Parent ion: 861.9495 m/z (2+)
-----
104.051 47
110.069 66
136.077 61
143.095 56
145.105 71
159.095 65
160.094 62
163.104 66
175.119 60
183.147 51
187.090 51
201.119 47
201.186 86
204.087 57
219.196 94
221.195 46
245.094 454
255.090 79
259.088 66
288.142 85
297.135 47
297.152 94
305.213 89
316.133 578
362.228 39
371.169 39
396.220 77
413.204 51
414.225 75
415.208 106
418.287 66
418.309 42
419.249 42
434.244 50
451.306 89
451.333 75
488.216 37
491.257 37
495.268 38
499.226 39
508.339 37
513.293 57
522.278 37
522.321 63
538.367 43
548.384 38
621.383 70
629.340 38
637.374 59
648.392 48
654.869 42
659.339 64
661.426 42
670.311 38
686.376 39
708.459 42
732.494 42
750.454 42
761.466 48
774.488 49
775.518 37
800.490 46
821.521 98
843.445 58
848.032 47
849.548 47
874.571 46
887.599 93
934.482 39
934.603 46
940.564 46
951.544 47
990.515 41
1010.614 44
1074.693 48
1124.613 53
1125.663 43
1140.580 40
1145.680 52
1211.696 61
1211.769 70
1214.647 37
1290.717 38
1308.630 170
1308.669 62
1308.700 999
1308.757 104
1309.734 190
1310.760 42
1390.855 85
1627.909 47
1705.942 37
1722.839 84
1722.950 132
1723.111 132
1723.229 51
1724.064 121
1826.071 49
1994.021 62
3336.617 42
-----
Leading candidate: [Acetyl]-AMAVPSSSESLVFTVR - strong
Modified residues: acetylation on the N-terminus | Calculated monoisotopic mass: 1721.8658 Da | Bond coverage: 6 of 15 | Protein match: Benzyl alcohol O-benzoyltransferase (Ahy_A08g040543, A0A445BZV8) | Taxon: Arachis hypogaea | Neutral mass: 1721.884 Da | Order not shown by the fragments: A1-M2, P5-S6, S7-L11, V12-V15
Ions assigned: {"104.051": "immonium M", "175.119": "y1", "245.094": "b2", "288.142": "a3", "316.133": "b3", "415.208": "b4", "621.383": "y5", "1124.613": "y10", "1308.669": "y12"}

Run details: The biological source of the sample is Arachis hypogaea. Recorded for this sample: run type: fraction series; material: shell; extract: high-pH reversed-phase peptide fraction; itraq channels: mixed treatment conditions. Protease used: trypsin. Note that the instrument was TripleTOF 5600.